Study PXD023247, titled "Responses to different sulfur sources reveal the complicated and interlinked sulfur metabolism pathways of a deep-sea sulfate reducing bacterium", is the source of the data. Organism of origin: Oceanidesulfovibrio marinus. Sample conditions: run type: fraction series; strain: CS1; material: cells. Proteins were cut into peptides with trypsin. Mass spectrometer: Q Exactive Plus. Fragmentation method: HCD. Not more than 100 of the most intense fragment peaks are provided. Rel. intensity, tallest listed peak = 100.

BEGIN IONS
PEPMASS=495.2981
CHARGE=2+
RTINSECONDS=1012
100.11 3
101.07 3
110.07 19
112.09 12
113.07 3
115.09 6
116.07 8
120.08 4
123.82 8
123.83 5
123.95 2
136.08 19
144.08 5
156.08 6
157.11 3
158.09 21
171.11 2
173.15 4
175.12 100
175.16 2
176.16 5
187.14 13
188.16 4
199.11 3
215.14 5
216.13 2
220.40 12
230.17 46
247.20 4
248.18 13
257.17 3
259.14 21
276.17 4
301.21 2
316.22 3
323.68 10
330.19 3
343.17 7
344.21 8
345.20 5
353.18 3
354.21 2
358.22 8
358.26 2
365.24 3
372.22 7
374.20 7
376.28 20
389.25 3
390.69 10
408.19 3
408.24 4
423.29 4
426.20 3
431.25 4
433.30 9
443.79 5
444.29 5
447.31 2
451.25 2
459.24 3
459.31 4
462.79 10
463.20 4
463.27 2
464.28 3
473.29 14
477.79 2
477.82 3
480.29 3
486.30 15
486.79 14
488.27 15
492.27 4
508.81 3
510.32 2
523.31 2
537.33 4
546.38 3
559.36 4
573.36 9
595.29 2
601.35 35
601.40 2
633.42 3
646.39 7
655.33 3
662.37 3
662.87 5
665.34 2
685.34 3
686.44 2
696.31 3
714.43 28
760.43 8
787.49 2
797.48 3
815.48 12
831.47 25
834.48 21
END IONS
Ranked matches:
  [TMT6plex]-NSGLITR (moderate, 80%)
  [TMT6plex]-NSGILTR (very weak, 10%)
Neutral mass: 988.582 Da
Ions assigned (first sequence): 175.12 (y1 +R); 276.17 (y2 +T); 389.25 (y3 +I); 559.36 (y5 +GL); 646.39 (y6 +S); 344.21 (b1 +[TMT6plex]-N); 431.25 (b2 +S); 488.27 (b3 +G); 601.35 (b4 +L); 714.43 (b5 +I); 815.48 (b6 +T); 157.11 (y1-H2O); 158.09 (y1-NH3); 259.14 (y2-NH3); 372.22 (y3-NH3); 797.48 (b6-H2O); 316.22 (a1); 573.36 (a4); 686.44 (a5); 787.49 (a6); 486.30 (precursor-H2O^2+); 486.79 (precursor-NH3^2+); 112.09 (imm(R-NH3)); 230.17 (whole tag)